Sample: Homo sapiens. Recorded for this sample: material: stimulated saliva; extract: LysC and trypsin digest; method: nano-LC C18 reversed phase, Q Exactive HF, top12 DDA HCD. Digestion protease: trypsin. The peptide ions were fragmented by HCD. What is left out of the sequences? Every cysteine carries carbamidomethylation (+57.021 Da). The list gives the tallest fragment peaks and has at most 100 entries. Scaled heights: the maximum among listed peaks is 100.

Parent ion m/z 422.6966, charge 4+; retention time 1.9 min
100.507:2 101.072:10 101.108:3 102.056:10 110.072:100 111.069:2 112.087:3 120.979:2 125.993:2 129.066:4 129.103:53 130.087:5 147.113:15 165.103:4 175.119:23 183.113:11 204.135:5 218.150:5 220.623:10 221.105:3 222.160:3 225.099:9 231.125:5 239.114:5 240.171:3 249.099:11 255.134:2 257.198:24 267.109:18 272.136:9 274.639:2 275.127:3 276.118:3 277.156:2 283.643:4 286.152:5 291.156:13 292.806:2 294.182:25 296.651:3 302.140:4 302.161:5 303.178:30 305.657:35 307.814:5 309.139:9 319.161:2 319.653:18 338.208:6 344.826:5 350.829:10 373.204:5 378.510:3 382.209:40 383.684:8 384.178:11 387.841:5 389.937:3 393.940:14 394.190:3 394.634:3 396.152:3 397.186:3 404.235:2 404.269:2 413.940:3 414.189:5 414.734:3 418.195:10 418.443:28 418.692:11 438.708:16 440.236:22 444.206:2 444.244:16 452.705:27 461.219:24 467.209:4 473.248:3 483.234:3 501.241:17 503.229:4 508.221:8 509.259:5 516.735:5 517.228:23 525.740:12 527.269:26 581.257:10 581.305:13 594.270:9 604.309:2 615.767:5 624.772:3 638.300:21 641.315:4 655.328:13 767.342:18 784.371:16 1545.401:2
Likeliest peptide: DRQTHEHEQSHQR, probability 99%
Modified residues: none
Calculated mass: 1686.7571 Da
Bond coverage: 11 of 12
Species: Homo sapiens
Precursor neutral mass: 1686.757 Da
Order not fixed by the main ion series: Q3-T4
Assignments: H immonium at 110.07; y2 at 303.18; precursor-NH3^4 at 418.44; b7^2 at 452.71; y4 at 527.27; y7^2 at 461.22; b8^2 at 517.23; y1 at 175.12; y3 at 440.24; b5 at 638.30; b6 at 767.34; b5^2 at 319.65; HE internal at 267.11; b4 at 501.24; y6 at 784.37; y12^4 at 393.94; y5 at 655.33; y8^2 at 525.74; HE-H2O internal at 249.10; precursor-NH3^4 M+1 at 418.69; b6^2 at 384.18; b9^2 at 581.26; E immonium at 102.06; precursor-H2O^4 at 418.20; y3^2 at 220.62; Q immonium at 101.07; y8^3 at 350.83; b2 at 272.14; y9^2 at 594.27; SH internal at 225.10; y6-H2O^2 at 383.68; b8-H2O^2 at 508.22; y2-NH3 at 286.15; b10-H2O^2 at 615.77; b9^3 at 387.84; y8-H2O^2 at 516.74; y4-H2O at 509.26; TH internal at 239.11; y7^3 at 307.81; b7^3 at 302.14; a4 at 473.25; b4-H2O at 483.23; y12^4 M+1 at 394.19; b10^2 at 624.77; R-NH3 immonium at 112.09; EHE internal at 396.15; TH-H2O internal at 221.11; y4-H2O^2 at 255.13; y5-H2O^2 at 319.16